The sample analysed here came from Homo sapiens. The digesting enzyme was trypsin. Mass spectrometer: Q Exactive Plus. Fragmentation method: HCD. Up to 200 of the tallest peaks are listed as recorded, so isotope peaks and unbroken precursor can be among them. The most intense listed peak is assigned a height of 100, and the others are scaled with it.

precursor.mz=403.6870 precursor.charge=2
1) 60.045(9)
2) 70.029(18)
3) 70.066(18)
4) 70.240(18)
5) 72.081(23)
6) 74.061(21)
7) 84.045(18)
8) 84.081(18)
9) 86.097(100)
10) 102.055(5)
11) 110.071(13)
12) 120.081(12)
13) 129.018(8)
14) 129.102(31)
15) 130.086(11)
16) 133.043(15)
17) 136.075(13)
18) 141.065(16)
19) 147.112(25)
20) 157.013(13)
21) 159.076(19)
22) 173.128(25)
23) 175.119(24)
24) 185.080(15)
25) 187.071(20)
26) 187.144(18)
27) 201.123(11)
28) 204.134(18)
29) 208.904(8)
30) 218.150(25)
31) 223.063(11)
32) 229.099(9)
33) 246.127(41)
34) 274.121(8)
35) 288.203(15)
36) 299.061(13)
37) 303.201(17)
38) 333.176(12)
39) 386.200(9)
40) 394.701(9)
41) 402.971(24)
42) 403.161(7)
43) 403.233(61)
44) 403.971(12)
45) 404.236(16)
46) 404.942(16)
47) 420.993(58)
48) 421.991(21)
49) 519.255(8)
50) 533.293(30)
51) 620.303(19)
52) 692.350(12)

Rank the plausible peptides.
ADTWDAK (98%)

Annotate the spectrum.
74.061 T immonium | 84.081 K-NH3 immonium | 129.102 y1-H2O | 130.086 y1-NH3 | 147.112 y1 | 159.076 a2 | 187.071 b2 | 201.123 y2-NH3 | 218.150 y2 | 333.176 y3 | 519.255 y4 | 620.303 y5

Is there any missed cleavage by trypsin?
Count: 0.